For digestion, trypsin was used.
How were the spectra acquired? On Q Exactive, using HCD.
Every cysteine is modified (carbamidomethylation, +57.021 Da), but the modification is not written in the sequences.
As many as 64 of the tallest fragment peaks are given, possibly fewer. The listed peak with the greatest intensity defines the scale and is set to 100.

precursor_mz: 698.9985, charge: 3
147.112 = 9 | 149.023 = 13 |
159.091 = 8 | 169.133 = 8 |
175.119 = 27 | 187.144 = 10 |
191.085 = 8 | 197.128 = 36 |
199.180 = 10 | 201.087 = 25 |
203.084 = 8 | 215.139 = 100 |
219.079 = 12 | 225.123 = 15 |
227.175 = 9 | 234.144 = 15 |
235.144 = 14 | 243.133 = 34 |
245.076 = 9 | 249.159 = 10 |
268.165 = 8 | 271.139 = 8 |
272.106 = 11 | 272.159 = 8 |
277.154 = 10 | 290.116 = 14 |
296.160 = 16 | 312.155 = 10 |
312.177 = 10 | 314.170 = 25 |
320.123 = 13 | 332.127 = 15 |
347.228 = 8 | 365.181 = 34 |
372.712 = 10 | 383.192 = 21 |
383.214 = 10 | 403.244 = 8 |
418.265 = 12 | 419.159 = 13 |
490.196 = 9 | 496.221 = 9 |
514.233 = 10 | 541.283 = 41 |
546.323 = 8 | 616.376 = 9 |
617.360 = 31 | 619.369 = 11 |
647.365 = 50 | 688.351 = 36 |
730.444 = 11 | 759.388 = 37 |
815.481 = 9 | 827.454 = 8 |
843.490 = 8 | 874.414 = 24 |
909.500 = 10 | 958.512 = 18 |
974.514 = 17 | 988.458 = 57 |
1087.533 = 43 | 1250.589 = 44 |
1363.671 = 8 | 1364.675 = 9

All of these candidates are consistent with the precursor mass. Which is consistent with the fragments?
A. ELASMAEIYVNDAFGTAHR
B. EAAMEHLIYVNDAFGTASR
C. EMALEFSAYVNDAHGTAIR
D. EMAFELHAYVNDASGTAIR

Which one? A, ELASMAEIYVNDAFGTAHR.

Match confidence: very high
Explained peaks: [(175.119, "y1"), (191.085, "internal SM-CO"), (201.087, "internal AE"), (203.084, "internal MA"), (215.139, "a2"), (219.079, "internal SM"), (225.123, "b2-H2O"), (243.133, "b2"), (249.159, "internal IY-CO"), (272.106, "internal ASM-H2O"), (272.159, "internal LAS"), (277.154, "internal IY"), (290.116, "internal ASM"), (296.160, "b3-H2O"), (312.177, "y2"), (314.170, "b3"), (332.127, "internal MAE"), (383.192, "b4-H2O"), (383.214, "y3"), (419.159, "internal SMAE"), (514.233, "b5-H2O"), (541.283, "y5"), (688.351, "y6"), (759.388, "y7"), (874.414, "y8"), (988.458, "y9"), (1087.533, "y10"), (1250.589, "y11"), (1363.671, "y12"), (1364.675, "y12 13C")]